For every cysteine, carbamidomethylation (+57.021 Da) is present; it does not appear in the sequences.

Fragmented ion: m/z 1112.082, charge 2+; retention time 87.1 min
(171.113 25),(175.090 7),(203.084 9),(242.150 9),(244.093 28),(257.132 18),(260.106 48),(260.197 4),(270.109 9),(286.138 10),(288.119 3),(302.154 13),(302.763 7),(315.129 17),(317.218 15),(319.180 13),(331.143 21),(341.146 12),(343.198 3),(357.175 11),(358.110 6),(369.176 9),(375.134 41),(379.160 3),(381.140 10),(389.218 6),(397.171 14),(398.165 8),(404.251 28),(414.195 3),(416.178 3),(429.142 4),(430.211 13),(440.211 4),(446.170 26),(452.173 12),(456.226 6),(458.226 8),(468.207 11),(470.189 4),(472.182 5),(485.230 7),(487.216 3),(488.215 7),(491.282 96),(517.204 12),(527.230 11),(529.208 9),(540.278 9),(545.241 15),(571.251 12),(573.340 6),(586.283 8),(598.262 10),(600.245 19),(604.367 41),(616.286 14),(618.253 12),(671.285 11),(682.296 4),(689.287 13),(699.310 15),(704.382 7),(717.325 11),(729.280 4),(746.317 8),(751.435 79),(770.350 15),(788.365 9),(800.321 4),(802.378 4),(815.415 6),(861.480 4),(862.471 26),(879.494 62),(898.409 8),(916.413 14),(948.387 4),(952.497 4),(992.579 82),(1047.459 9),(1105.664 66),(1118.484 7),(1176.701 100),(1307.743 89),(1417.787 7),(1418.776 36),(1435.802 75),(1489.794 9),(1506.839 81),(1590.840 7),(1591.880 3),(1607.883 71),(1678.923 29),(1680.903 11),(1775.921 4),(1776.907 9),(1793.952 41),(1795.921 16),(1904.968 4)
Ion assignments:
m/z 260.197: y2 +LK
m/z 317.218: y3 +G
m/z 404.251: y4 +S
m/z 491.282: y5 +S
m/z 604.367: y6 +I
m/z 751.435: y7 +F
m/z 879.494: y8 +Q
m/z 992.579: y9 +L
m/z 1105.664: y10 +L
m/z 1176.701: y11 +A
m/z 1307.743: y12 +M
m/z 1435.802: y13 +Q
m/z 1506.839: y14 +A
m/z 1607.883: y15 +T
m/z 1678.923: y16 +A
m/z 1793.952: y17 +D
m/z 171.113: b2 +VA
m/z 302.154: b3 +M
m/z 430.211: b4 +Q
m/z 545.241: b5 +D
m/z 717.325: b7 +AT
m/z 788.365: b8 +A
m/z 916.413: b9 +Q
m/z 1047.459: b10 +M
m/z 861.480: y8-18
m/z 862.471: y8-17
m/z 1417.787: y13-18
m/z 1418.776: y13-17
m/z 1775.921: y17-18
m/z 1776.907: y17-17
m/z 1904.968: y18-17
m/z 952.497: y18-18(2+)
m/z 527.230: b5-18
m/z 598.262: b6-18
m/z 699.310: b7-18
m/z 770.350: b8-18
m/z 898.409: b9-18
m/z 175.090: int. AM-28
m/z 203.084: int. AM
m/z 242.150: int. LQ
m/z 244.093: int. QD
m/z 260.106: int. MQ
m/z 270.109: int. DAT-18
m/z 288.119: int. DAT
m/z 315.129: int. QDA
m/z 331.143: int. AMQ
m/z 375.134: int. MQD
m/z 389.218: int. LQF
m/z 416.178: int. QDAT
m/z 446.170: int. AMQD
Interpretation: VAMQDATAQMALLQFISSGLK - near certain
Mods: none | Calculated monoisotopic mass: 2222.1439 Da | Intensity explained: 77% | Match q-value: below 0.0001 | Source protein: Aconitate hydratase, mitochondrial (mAcon1, Q9VIE8) | Taxon: Drosophila melanogaster | Neutral mass: 2222.149 Da | Order not shown by the fragments: V1-A2, L20-K21

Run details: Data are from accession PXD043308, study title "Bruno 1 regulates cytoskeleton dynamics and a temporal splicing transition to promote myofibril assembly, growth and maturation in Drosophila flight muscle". The sample comes from Drosophila melanogaster. Sample details: material: flight muscle. Enzyme used for proteolysis: trypsin. Instrument: Q Exactive HF (fragmentation by HCD).